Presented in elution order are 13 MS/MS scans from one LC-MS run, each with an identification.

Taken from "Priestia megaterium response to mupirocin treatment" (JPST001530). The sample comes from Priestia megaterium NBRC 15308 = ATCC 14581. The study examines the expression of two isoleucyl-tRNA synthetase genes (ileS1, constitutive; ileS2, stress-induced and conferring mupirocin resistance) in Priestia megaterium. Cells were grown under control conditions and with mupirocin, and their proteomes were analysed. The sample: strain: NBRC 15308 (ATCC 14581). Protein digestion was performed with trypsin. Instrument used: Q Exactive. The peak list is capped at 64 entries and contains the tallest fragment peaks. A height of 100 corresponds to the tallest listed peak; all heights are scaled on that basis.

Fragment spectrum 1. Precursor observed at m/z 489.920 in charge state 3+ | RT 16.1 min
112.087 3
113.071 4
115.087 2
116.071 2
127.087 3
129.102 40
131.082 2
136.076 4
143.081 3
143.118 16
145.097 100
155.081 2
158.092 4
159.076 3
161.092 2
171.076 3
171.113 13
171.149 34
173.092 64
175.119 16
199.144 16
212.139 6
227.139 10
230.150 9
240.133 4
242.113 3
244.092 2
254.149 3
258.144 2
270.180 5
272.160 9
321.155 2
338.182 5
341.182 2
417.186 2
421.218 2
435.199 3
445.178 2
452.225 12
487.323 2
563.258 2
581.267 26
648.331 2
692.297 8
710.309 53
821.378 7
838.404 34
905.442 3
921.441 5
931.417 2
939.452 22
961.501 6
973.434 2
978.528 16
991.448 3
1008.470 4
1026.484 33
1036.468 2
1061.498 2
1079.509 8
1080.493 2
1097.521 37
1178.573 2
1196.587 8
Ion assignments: y1+ +R 175.119; y2+ +Y 338.182; y3+ +N 452.225; y4+ +E 581.267; y5+ +E 710.309; y6+ +K 838.404; y7+ +T 939.452; y8+ +S 1026.484; y9+ +A 1097.521; y10+ +V 1196.587; y11++ +V 648.331; b2+ +TA 173.092; b3+ +V 272.160; y1-NH3+ 158.092; y2-NH3+ 321.155; y3-NH3+ 435.199; y4-H2O+ 563.258; y5-H2O+ 692.297; y6-NH3+ 821.378; y7-H2O+ 921.441; y8-H2O+ 1008.470; y9-H2O+ 1079.509; y9-NH3+ 1080.493; y10-H2O+ 1178.573; b2-H2O+ 155.081; b3-H2O+ 254.149; a2+ 145.097; internal AS-CO 131.082; internal AV-CO 143.118; internal AS 159.076; internal AV 171.113; internal VV-CO 171.149; internal VV 199.144; internal TK-H2O 212.139; internal TK 230.150; internal KE-H2O 240.133; internal EN 244.092; internal KE 258.144; internal AVV 270.180; Imm-R-NH3 112.087; Imm-Y 136.076
Potential peptides:
1) TAVVASTKEENYR [0.99]

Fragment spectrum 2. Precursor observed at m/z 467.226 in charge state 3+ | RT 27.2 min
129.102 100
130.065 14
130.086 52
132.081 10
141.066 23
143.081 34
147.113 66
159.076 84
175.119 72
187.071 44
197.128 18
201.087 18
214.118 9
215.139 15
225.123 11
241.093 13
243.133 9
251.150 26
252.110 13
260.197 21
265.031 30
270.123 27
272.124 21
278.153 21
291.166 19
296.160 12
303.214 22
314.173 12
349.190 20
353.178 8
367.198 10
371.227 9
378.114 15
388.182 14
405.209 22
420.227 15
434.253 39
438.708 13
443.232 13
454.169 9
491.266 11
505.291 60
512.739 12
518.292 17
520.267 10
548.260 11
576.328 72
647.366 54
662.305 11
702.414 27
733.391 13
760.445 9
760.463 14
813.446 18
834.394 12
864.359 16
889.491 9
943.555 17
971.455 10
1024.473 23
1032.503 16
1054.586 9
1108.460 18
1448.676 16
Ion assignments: y1+ +K 147.113; y3+ +GS 291.166; y4+ +N 405.209; y5+ +L 518.292; y8+ +NSD 834.394; y9+ +H 971.455; y1-H2O+ 129.102; y1-NH3+ 130.086; y4-NH3+ 388.182; b4-H2O+ 548.260; b5-H2O+ 662.305; b7-H2O+ 864.359
Potential peptides:
1) EWLHNSDLNGSK [0.95]

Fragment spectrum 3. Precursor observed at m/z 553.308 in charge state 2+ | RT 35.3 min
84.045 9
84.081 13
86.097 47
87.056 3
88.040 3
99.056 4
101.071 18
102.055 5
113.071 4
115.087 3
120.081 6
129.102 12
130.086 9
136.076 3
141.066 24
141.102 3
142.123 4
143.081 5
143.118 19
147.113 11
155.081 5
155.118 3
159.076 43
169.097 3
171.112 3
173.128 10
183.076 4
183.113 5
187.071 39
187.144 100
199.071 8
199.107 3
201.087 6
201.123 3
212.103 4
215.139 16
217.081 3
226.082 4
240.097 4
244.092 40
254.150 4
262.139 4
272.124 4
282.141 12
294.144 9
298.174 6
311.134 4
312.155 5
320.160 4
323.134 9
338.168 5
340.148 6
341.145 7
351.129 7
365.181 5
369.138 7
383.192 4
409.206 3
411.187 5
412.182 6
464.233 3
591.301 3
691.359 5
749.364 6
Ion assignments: y1+ +K 147.113; y4+ +ETS 464.233; y6+ +NI 691.359; b2+ +TL 215.139; y1-H2O+ 129.102; y1-NH3+ 130.086; b3-H2O+ 298.174; a2+ 187.144; Imm-E-H2O 84.045; Imm-K-NH3 84.081; Imm-L/I 86.097; Imm-N 87.056; Imm-E 102.055
Potential peptides:
1) TLTVNIETSK [0.90]

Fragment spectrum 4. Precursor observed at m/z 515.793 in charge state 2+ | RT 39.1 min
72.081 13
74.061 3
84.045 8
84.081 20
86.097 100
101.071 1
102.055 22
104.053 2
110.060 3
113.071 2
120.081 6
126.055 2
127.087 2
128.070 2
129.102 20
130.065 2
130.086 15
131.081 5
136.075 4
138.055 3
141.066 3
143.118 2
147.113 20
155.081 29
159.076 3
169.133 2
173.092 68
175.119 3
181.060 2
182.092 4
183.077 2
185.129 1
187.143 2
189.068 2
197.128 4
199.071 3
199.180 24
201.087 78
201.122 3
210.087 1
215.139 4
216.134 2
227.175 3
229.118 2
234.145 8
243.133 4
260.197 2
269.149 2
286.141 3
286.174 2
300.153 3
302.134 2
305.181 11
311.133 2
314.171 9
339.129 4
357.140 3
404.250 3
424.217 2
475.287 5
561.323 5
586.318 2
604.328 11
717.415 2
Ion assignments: y1+ +K 147.113; y2+ +S 234.145; y3+ +A 305.181; y4+ +V 404.250; y5+ +A 475.287; y6+ +E 604.328; y7+ +I 717.415; b2+ +AE 201.087; b3+ +L 314.171; y1-H2O+ 129.102; y1-NH3+ 130.086; y2-H2O+ 216.134; y6-H2O+ 586.318; b2-H2O+ 183.077; a2+ 173.092; a3+ 286.174; internal AS-CO 131.081; internal AS-H2O 141.066; internal AS 159.076; internal LI-CO 199.180; internal EL-CO 215.139; internal LI 227.175; internal EL 243.133; internal EAV 300.153; Imm-V 72.081; Imm-E-H2O 84.045; Imm-K-NH3 84.081; Imm-L/I 86.097; Imm-E 102.055
Potential peptides:
1) AELIEAVASK [0.99]

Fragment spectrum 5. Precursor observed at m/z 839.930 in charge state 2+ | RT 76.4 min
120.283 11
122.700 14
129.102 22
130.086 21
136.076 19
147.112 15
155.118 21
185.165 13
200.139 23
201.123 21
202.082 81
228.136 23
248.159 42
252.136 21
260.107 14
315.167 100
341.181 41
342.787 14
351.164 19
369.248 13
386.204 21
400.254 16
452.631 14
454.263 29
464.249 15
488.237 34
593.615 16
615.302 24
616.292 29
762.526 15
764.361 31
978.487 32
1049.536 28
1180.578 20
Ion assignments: y1+ +K 147.112; y2+ +T 248.159; y6+ 764.361; y8+ +TL 978.487; y9+ +A 1049.536; y10+ +M 1180.578; b2+ +IS 201.123; b3+ +N 315.167; y1-H2O+ 129.102; y1-NH3+ 130.086; y4-NH3+ 488.237; y5-H2O+ 615.302; y5-NH3+ 616.292; internal NL-CO 200.139; internal SN 202.082; internal NL 228.136; internal MQ 260.107; internal SNLA 386.204
Potential peptides:
1) ISNLAMATLMQQETK [0.98]

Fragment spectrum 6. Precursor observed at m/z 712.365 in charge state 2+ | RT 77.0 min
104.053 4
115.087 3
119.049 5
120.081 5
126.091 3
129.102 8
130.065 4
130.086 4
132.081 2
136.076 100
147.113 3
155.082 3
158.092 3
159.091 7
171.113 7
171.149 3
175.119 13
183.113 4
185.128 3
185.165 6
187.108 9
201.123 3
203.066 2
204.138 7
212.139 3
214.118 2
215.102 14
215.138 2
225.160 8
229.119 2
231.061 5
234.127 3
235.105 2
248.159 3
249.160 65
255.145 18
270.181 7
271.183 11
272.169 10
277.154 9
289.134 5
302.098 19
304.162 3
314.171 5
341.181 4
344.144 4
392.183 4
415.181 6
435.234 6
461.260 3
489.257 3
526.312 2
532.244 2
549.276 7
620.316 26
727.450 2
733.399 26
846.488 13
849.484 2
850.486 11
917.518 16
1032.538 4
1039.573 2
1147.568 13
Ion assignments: y1+ +R 175.119; y2+ +P 272.169; y3+ +Y 435.234; y4+ +N 549.276; y5+ +A 620.316; y6+ +L 733.399; y7+ +L 846.488; y8+ +A 917.518; y9+ +D 1032.538; y10+ +D 1147.568; b2+ +YI 277.154; b3+ +D 392.183; y1-NH3+ 158.092; y2-NH3+ 255.145; y4-NH3+ 532.244; a2+ 249.160; internal AL 185.128; internal ID-CO 201.123; internal DD-CO 203.066; internal ID 229.119; internal DD 231.061; internal DDA 302.098; internal IDD 344.144; internal IDDA 415.181; Imm-Y 136.076
Potential peptides:
1) YIDDALLANYPR [0.99]

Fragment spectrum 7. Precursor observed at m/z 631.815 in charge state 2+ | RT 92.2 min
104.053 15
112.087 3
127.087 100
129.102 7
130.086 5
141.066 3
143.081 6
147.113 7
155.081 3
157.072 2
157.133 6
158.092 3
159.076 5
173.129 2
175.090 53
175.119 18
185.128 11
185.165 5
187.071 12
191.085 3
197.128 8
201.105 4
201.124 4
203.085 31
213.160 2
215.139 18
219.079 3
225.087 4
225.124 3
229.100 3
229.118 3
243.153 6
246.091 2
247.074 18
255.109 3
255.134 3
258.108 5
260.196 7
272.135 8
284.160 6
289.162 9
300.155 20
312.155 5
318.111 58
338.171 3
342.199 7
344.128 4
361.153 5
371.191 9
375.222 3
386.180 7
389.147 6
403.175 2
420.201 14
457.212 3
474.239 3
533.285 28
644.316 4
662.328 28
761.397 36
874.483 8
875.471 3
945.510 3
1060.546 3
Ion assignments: y1+ +R 175.119; y2+ +N 289.162; y3+ +M 420.201; y4+ +L 533.285; y5+ +E 662.328; y6+ +V 761.397; y7+ +L 874.483; y8+ +A 945.510; y9+ +D 1060.546; b2+ +AM 203.085; b3+ +D 318.111; b4+ +A 389.147; y1-NH3+ 158.092; y2-NH3+ 272.135; y3-NH3+ 403.175; y5-H2O+ 644.316; a2+ 175.090; a4+ 361.153; internal AL-CO 157.133; internal DA-CO 159.076; internal AL 185.128; internal LV-CO 185.165; internal DA 187.071; internal VE-CO 201.124; internal LV 213.160; internal MD-CO 219.079; internal VE 229.118; internal MN 246.091; internal MD 247.074; internal DAL 300.155; internal LVE 342.199; Imm-M 104.053; Imm-R-NH3 112.087
Potential peptides:
1) AMDALVELMNR [0.99]

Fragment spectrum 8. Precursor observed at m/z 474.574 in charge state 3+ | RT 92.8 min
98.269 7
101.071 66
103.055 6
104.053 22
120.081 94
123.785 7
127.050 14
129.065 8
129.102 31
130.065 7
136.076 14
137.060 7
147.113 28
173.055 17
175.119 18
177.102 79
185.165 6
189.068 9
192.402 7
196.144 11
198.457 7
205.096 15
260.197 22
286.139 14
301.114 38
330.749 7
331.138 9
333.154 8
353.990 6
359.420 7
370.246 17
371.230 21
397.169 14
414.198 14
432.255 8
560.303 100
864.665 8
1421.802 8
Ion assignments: y1+ +K 147.113; y2+ +L 260.197; y5+ +GDQ 560.303; b2+ +GF 205.096; b3+ +Q 333.154; y1-H2O+ 129.102; y3-H2O+ 370.246; y3-NH3+ 371.230; a2+ 177.102; internal GD 173.055; internal LGD 286.139; internal GDQ 301.114; internal QLGD 414.198; Imm-Q 101.071; Imm-M 104.053; Imm-F 120.081
Potential peptides:
1) GFQLGDMIGDQLK [0.90]

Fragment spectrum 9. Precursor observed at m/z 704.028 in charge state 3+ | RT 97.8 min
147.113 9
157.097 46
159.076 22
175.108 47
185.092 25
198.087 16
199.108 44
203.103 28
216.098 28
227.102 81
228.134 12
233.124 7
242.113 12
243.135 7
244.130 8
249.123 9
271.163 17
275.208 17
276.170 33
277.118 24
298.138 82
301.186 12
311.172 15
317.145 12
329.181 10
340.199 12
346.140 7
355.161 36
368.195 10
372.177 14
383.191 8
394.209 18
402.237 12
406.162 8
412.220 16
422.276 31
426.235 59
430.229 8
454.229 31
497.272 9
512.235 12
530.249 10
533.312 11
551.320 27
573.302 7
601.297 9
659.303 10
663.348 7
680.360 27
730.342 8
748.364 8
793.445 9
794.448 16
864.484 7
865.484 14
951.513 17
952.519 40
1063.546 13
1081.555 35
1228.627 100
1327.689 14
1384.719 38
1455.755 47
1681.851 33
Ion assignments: y1+ +K 147.113; y2+ +K 275.208; y3+ +F 422.276; y4+ +E 551.320; y5+ +E 680.360; y6+ +L 793.445; y7+ +A 864.484; y8+ +S 951.513; b2+ +TT 203.103; b4+ +GG 317.145; b5+ +L 430.229; y4-H2O+ 533.312; b2-H2O+ 185.092; b3-H2O+ 242.113; b5-H2O+ 412.220; a2+ 175.108; a5+ 402.237; internal TGG-H2O 198.087; internal TGG 216.098; internal GGL 228.134; internal PEA 298.138; internal TGGL 329.181; internal PEAG 355.161; internal LEE 372.177; internal EEF 406.162; internal PEAGV 454.229; internal PEAGVF 601.297
Potential peptides:
1) TTGGLPEAGVFESALEEFKK [0.99]

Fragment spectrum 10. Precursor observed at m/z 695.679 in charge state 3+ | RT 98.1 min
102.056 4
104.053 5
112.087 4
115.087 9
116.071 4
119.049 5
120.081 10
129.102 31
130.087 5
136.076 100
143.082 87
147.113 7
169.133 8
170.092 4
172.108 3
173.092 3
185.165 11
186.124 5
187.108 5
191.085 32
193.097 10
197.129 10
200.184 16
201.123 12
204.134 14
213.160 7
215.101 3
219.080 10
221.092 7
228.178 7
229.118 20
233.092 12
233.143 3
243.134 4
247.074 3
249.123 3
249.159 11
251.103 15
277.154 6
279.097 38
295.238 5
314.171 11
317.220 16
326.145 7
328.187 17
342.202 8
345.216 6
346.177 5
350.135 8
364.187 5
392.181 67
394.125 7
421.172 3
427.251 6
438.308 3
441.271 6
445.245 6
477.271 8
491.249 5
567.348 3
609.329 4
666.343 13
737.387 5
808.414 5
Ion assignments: y1+ +K 147.113; y2+ +G 204.134; y3+ +I 317.220; y5+ +YE 609.329; y6+ +G 666.343; y7+ +A 737.387; y8+ +A 808.414; b2+ +SM 219.080; y1-H2O+ 129.102; y1-NH3+ 130.087; y2-H2O+ 186.124; y2-NH3+ 187.108; a2+ 191.085; internal LEA 314.171; internal VLE 342.202; internal GYE 350.135; internal DDY 394.125; internal AGYE 421.172; internal KPVL 438.308; Imm-E 102.056; Imm-M 104.053; Imm-Y 136.076
Potential peptides:
1) SMDDYVKPVLEAAGYEIGK [0.90]

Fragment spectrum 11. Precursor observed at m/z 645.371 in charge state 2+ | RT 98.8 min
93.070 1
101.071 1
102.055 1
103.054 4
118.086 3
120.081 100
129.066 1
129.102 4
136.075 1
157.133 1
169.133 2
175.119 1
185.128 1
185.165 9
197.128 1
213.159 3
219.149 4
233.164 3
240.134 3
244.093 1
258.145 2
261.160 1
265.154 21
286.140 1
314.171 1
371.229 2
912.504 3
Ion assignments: y1+ +V 118.086; y2+ +F 265.154; b2+ +LV 213.159; b8+ 912.504; a2+ 185.165; internal AL-CO 157.133; internal AL 185.128; internal LF-CO 233.164; internal EK-H2O 240.134; internal EK 258.145; internal LF 261.160; internal LEA 314.171; internal KEL 371.229; Imm-E 102.055; Imm-F 120.081
Potential peptides:
1) LVEKELEALFV [0.90]

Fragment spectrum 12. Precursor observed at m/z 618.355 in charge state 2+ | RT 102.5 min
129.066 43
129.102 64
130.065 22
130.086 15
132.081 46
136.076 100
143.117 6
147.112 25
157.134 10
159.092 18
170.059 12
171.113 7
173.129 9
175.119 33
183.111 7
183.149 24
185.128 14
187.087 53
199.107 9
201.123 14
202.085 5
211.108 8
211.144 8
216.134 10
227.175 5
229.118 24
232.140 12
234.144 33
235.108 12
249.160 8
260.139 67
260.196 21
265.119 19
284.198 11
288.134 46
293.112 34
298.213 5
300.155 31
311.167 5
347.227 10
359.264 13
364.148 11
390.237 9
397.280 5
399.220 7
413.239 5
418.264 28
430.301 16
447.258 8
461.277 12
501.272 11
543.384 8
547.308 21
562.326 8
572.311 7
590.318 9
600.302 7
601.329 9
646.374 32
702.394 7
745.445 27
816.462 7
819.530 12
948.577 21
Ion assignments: y1+ +K 147.112; y2+ +L 260.196; y3+ +V 359.264; y4+ +A 430.301; y5+ +L 543.384; y7+ +YL 819.530; y8+ +E 948.577; b2+ +TW 288.134; y1-H2O+ 129.102; y1-NH3+ 130.086; a2+ 260.139; internal LAV 284.198; internal LLA 298.213; internal YLL 390.237; internal LLAV 397.280; internal YLLA 461.277; Imm-Y 136.076; Imm-W 159.092
Potential peptides:
1) TWEYLLAVLK [0.99]

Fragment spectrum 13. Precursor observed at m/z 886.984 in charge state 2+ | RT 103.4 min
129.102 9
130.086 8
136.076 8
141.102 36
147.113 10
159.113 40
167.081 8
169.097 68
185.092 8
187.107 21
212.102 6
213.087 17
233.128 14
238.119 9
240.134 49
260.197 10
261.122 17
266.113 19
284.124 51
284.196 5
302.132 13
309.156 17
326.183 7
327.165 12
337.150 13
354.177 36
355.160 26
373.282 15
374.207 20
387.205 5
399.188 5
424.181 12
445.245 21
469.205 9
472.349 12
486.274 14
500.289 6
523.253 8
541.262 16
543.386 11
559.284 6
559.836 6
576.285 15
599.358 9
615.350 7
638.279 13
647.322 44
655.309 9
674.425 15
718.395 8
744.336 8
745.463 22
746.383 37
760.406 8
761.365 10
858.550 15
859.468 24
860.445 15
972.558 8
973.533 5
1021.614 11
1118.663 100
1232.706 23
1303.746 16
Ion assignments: y1+ +K 147.113; y2+ +L 260.197; y3+ +L 373.282; y4+ +V 472.349; y5+ +A 543.386; y6+ +M 674.425; y7+ +A 745.463; y8+ +L 858.550; y9+ +Y 1021.614; y10+ +P 1118.663; y10++ 559.836; y11+ +N 1232.706; y12+ +A 1303.746; b2+ +SV 187.107; b3+ +D 302.132; b4+ +P 399.188; b6+ +AA 541.262; b7+ +N 655.309; y1-H2O+ 129.102; y1-NH3+ 130.086; b2-H2O+ 169.097; b3-H2O+ 284.124; b6-H2O+ 523.253; b7-NH3+ 638.279; a2+ 159.113; internal DP-CO 185.092; internal NP 212.102; internal DP 213.087; internal PY-CO 233.128; internal PAA 240.134; internal PY 261.122; internal AVL 284.196; internal PAAN 354.177; internal DPAA 355.160; internal PYL 374.207; internal LAMA 387.205; internal PYLA 445.245; internal PYLAM 576.285; internal PYLAMA 647.322; Imm-Y 136.076
Potential peptides:
1) SVDPAANPYLAMAVLLK [0.99]